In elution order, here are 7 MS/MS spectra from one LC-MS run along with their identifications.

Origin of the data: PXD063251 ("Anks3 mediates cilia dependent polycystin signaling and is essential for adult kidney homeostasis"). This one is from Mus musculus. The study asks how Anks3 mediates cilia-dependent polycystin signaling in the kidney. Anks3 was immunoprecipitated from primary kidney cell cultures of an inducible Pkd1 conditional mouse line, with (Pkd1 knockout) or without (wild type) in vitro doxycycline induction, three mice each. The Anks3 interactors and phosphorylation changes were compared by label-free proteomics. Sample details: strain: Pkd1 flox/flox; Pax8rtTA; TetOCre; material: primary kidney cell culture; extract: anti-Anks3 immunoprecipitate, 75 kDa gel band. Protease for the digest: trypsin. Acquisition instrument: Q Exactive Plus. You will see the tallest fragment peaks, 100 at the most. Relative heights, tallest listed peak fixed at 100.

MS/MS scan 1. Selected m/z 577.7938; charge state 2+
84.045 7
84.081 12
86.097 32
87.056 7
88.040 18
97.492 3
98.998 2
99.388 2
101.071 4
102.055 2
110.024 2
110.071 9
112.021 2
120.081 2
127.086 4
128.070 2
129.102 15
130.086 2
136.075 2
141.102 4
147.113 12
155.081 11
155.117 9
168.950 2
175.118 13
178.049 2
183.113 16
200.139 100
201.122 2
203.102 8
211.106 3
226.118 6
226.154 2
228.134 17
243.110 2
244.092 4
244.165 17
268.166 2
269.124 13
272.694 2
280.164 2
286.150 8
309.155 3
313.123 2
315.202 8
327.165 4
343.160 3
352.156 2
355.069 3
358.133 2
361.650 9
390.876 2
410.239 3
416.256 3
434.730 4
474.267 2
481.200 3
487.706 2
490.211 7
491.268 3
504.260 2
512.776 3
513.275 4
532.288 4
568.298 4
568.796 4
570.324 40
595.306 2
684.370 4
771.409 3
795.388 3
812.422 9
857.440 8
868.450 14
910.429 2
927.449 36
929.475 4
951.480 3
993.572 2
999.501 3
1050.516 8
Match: AGVDQHEGTIK
Probability: 90%
Not ruled out: none in contention
Mods: none | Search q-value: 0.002 | Neutral mass: 1153.573 Da | Stretches of unproven order: A1-V3, H6-I10
Assignments:
84.045  E-H2O immonium
84.081  K-NH3 immonium
86.097  L/I immonium
88.040  D immonium
101.071  a2
102.055  E immonium
110.071  H immonium
129.102  y1-H2O
130.086  y1-NH3
147.113  y1
200.139  a3
228.134  b3
343.160  b4
684.370  y6
812.422  y7
910.429  y8-NH3
927.449  y8

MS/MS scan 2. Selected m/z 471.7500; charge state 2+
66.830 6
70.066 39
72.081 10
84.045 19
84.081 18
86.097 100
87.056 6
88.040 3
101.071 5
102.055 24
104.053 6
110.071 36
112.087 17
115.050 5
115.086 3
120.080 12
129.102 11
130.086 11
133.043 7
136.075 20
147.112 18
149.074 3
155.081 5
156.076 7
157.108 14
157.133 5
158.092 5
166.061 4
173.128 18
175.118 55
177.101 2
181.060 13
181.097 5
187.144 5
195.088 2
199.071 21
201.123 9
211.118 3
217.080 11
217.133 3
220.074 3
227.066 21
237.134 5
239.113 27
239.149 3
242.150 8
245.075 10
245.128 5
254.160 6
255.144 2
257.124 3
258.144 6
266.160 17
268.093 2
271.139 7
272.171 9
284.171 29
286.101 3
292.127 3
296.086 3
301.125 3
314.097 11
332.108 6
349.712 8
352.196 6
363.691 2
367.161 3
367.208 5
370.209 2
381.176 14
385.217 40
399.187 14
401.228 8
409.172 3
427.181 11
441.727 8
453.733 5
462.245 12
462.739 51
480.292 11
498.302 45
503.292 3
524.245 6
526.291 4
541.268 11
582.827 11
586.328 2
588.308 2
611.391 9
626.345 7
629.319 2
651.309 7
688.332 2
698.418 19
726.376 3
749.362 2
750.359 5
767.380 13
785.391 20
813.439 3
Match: EDSLLTHK
Probability: 99%
Not ruled out: none in contention
Mods: none | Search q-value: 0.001 | Neutral mass: 941.485 Da | Stretches of unproven order: none
Assignments:
84.045  E-H2O immonium
84.081  K-NH3 immonium
86.097  L/I immonium
88.040  D immonium
102.055  a1
110.071  H immonium
129.102  y1-H2O
130.086  y1-NH3
147.112  y1
173.128  int(SL-CO)
201.123  int(SL)
211.118  int(TH-CO)
217.080  a2
227.066  b2-H2O
239.113  int(TH)
245.075  b2
266.160  y2-H2O
284.171  y2
314.097  b3-H2O
332.108  b3
349.712  y6^2+
352.196  int(LTH)
367.208  y3-H2O
385.217  y3
427.181  b4-H2O
462.739  precursor-H2O^2+
480.292  y4-H2O
498.302  y4
611.391  y5
698.418  y6
813.439  y7

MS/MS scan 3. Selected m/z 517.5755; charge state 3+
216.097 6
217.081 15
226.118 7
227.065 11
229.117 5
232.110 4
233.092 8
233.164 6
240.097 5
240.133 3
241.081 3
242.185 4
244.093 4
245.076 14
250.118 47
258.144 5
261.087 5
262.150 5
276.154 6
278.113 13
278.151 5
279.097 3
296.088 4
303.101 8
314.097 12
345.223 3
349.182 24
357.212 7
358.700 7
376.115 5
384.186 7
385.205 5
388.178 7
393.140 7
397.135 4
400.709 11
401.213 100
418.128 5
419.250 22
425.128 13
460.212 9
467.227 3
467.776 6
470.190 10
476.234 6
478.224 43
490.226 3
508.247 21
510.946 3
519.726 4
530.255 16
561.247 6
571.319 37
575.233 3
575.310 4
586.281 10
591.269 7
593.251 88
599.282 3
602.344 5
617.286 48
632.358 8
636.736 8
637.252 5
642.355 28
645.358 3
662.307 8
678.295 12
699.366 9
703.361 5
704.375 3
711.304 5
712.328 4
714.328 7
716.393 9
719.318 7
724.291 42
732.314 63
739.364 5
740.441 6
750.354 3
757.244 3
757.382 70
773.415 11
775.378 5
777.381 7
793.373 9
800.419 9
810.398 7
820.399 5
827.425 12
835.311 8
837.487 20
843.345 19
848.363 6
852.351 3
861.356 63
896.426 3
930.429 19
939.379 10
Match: IKDINDQMDESSR
Probability: 99%
Not ruled out: none in contention
Mods: none | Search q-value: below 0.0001 | Neutral mass: 1549.705 Da | Stretches of unproven order: I4-D6, S12-R13
Assignments:
242.185  b2
262.150  y2
349.182  y3
357.212  b3
376.115  int(MDE)
460.212  y4-H2O
478.224  y4
593.251  y5
699.366  b6
719.318  y12^2+
724.291  y6
810.398  b7-NH3
827.425  b7
852.351  y7

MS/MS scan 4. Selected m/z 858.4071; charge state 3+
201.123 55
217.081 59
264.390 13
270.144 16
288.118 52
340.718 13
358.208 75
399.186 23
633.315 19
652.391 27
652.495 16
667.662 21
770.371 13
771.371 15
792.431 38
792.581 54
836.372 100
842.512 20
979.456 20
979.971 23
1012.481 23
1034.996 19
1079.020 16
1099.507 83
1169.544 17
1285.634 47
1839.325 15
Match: SLSEAQDTSLQQSVSQNHSSTPNK
Probability: 90%
Not ruled out: none in contention
Mods: none | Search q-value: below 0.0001 | Neutral mass: 2572.199 Da | Stretches of unproven order: S1-L2, S3-E4, A5-Q6, D7-L10, S13-V14, Q16-N17, S19-T21, P22-K24
Assignments:
201.123  b2
217.081  int(SE)
270.144  b3-H2O
288.118  int(SEA)
358.208  y3
399.186  b4-H2O
633.315  y6
770.371  y7
771.371  y14^2+
979.456  y18^2+
1012.481  y9
1034.996  y19-NH3^2+
1079.020  y20^2+
1099.507  y10
1285.634  y12

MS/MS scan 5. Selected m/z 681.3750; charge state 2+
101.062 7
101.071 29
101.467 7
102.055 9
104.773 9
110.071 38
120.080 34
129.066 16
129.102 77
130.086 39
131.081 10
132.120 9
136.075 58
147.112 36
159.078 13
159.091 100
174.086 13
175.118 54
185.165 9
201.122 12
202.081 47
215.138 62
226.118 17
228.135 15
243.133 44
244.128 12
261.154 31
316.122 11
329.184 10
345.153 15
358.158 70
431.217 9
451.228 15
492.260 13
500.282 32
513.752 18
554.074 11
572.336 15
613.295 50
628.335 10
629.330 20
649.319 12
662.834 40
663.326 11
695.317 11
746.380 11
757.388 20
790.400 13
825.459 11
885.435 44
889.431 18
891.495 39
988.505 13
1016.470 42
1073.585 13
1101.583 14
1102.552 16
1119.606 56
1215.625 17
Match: LEDIYRPTINK
Probability: 99%
Not ruled out: none in contention
Mods: none | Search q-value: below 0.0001 | Neutral mass: 1360.735 Da | Stretches of unproven order: L1-E2, Y5-R6, P7-T8
Assignments:
102.055  E immonium
129.102  y1-H2O
130.086  y1-NH3
136.075  Y immonium
147.112  y1
215.138  a2
243.133  b2
244.128  y2-NH3
261.154  y2
358.158  b3
572.336  y5
790.400  b6
891.495  y7
988.505  b8
1073.585  a9
1101.583  b9
1119.606  y9
1215.625  b10

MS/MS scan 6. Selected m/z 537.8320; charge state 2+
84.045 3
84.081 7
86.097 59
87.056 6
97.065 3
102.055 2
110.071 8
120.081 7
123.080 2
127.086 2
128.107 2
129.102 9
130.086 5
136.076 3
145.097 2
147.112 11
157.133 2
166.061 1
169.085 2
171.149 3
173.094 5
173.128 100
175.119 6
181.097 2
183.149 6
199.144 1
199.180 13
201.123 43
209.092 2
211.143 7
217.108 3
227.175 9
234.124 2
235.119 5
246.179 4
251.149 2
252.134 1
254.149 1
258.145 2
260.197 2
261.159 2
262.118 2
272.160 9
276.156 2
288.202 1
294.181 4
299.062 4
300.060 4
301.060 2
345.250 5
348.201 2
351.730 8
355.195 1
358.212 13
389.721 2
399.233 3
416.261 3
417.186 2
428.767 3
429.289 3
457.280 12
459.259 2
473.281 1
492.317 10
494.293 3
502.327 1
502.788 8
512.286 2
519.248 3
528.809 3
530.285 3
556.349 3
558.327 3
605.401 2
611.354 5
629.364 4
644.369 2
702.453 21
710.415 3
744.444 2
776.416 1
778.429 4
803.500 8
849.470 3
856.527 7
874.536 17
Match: SLATPIFVVK
Probability: 99%
Not ruled out: none in contention
Mods: none | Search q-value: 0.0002 | Neutral mass: 1073.649 Da | Stretches of unproven order: S1-L2
Assignments:
84.081  K-NH3 immonium
86.097  L/I immonium
120.081  F immonium
129.102  y1-H2O
130.086  y1-NH3
145.097  int(AT-CO)
147.112  y1
171.149  int(VV-CO)
173.094  int(AT)
173.128  a2
183.149  int(PI-CO)
199.144  int(VV)
201.123  b2
211.143  int(PI)
246.179  y2
254.149  b3-H2O
261.159  int(IF)
272.160  b3
345.250  y3
351.730  y6^2+
355.195  b4-H2O
358.212  int(PIF)
428.767  y8-H2O^2+
457.280  int(PIFV)
459.259  int(TPIF)
492.317  y4
556.349  int(PIFVV)
605.401  y5
702.453  y6
803.500  y7
856.527  y8-H2O
874.536  y8

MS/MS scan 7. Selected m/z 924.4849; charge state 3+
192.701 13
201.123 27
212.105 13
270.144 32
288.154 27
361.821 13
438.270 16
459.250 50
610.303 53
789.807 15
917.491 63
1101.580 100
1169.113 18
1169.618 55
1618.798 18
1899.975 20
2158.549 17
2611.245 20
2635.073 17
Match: SLSFPILNPALSQSSQPSPPLPGSHGR
Probability: 90%
Not ruled out: none in contention
Mods: none | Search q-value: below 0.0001 | Neutral mass: 2770.433 Da | Stretches of unproven order: S1-L2, P5-N8, P9-L11, S12-Q16, P17-S18, P19-L21, P22-R27
Assignments:
201.123  b2
212.105  int(NP)
270.144  b3-H2O
288.154  b3
438.270  int(PILN)
459.250  y9^2+
610.303  y6
917.491  y9
1101.580  y11
1169.113  y23^2+
1618.798  y16
1899.975  y19